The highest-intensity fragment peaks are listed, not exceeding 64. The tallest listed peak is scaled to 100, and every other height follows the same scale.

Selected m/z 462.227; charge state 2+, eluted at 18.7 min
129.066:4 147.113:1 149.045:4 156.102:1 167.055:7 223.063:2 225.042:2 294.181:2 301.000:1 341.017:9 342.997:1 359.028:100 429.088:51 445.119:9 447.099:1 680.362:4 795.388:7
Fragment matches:
147.113 y1
294.181 y2
680.362 y5
795.388 y6
129.066 b2
Best candidate: GADGK(+72.02)EFK, probability 40%
Measured neutral mass: 922.439 Da

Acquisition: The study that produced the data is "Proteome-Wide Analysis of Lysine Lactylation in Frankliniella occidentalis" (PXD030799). The sample originates from Frankliniella sp. BIOUG14947-G11. The sample: material: whole insect; extract: anti-lactyllysine immunoaffinity enrichment. Proteins were cut into peptides with trypsin. Peptides were fragmented with HCD and the spectra were recorded on Q Exactive HF.